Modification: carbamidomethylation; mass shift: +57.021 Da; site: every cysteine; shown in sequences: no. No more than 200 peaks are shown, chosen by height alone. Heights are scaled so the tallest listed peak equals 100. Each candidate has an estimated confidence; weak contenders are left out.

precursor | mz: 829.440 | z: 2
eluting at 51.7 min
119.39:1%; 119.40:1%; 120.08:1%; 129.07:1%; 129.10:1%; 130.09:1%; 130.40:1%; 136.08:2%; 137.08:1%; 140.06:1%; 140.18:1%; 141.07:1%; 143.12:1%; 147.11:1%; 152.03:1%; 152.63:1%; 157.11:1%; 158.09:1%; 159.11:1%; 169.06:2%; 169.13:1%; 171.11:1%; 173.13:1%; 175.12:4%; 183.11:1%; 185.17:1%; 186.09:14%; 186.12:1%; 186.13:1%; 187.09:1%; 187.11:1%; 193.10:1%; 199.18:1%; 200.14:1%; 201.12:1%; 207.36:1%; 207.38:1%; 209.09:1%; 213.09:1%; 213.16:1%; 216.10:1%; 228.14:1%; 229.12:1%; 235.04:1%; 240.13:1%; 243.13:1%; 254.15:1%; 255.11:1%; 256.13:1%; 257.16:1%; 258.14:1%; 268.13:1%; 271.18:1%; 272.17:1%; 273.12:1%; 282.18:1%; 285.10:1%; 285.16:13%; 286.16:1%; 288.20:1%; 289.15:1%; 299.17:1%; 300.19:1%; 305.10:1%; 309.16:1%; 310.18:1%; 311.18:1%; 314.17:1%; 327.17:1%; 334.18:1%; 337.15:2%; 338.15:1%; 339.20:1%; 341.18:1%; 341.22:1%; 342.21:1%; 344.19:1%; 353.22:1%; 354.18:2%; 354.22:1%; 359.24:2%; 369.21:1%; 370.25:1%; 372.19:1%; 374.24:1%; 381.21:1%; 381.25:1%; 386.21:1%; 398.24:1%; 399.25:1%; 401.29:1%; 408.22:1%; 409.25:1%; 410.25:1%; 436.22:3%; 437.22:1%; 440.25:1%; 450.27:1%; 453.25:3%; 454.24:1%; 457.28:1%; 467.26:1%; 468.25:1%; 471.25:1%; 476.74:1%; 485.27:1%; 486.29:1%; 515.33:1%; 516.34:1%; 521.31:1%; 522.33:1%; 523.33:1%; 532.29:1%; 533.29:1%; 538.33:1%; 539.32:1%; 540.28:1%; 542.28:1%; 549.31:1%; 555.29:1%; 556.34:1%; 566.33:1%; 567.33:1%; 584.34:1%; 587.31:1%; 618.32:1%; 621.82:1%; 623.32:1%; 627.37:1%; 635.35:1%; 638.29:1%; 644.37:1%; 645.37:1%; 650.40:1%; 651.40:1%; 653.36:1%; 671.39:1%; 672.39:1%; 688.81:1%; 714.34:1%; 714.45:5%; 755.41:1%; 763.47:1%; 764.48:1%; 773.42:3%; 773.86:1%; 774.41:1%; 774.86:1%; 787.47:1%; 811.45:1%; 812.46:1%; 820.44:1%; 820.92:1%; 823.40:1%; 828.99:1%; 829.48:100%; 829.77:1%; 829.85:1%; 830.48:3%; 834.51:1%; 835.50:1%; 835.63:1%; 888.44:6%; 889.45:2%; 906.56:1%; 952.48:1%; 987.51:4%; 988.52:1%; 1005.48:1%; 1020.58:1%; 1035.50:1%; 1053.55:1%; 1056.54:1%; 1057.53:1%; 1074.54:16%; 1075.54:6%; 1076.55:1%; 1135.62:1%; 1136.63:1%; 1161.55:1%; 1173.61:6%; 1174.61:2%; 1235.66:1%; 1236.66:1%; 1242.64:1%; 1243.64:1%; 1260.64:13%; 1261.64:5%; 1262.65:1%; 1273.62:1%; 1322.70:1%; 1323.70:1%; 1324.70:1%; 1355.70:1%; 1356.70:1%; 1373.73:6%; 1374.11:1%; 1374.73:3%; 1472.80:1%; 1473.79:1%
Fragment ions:
175.12 → y1 +R
288.20 → y2 +I
401.29 → y3 +I
515.33 → y4 +N
644.37 → y5 +E
773.42 → y6 +E
888.44 → y7 +D
987.51 → y8 +V
1074.54 → y9 +S
1173.61 → y10 +V
587.31 → y10²⁺
1260.64 → y11 +S
1373.73 → y12 +L
1472.80 → y13 +V
186.09 → b2 +GQ
285.16 → b3 +V
398.24 → b4 +L
485.27 → b5 +S
584.34 → b6 +V
157.11 → y1-H2O
271.18 → y2-NH3
755.41 → y6-H2O
1056.54 → y9-H2O
1242.64 → y11-H2O
621.82 → y11-H2O²⁺
169.06 → b2-NH3
268.13 → b3-NH3
467.26 → b5-H2O
468.25 → b5-NH3
566.33 → b6-H2O
653.36 → b7-H2O
158.09 → a2
257.16 → a3
457.28 → a5
820.44 → prec-H2O²⁺
820.92 → prec-NH3²⁺
159.11 → int. SV-CO
173.13 → int. LS-CO
183.11 → int. LS-H2O
185.17 → int. VL-CO
187.11 → int. SV
200.14 → int. QV-CO
201.12 → int. LS
213.16 → int. VL
228.14 → int. QV
282.18 → int. VLS-H2O
300.19 → int. VLS
341.22 → int. QVL
187.09 → b2 13C
286.16 → b3 13C
399.25 → b4 13C
567.33 → b6-H2O 13C
645.37 → y5 13C
889.45 → y7 13C
988.52 → y8 13C
1075.54 → y9 13C
1076.55 → y9 13C2
1174.61 → y10 13C
1243.64 → y11-H2O 13C
1261.64 → y11 13C
1262.65 → y11 13C2
1374.73 → y12 13C
1473.79 → y13 13C
Proposed peptides:
1) GQVLSVSVDEENIIR (confidence 99%)
Modified residues: none
Formula: C70H120N20O26
From protein: Clathrin heavy chain (PSYICH_LOCUS11920, A0A9P0GDL2)
Protein positions: 329-343
Protein's organism: Psylliodes chrysocephalus
Precursor neutral mass: 1656.865 Da
Residues whose order the peaks leave open: G1-Q2
Probable second peptide in the scan: IGYSTDNAAIQLVYK [z=2] - y1 147.11, b2 171.11, y2 310.18, b3 334.18, y3 409.25, y4 522.33, y6 763.47, y7 834.51, y11 1235.66, y12 1322.70

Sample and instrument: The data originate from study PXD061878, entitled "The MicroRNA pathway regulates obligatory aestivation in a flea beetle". Source organism: Psylliodes chrysocephalus. Sample details: material: whole body, adult females (pool of 4). Proteolysis was carried out with trypsin. Spectra from Q Exactive, fragmentation method HCD.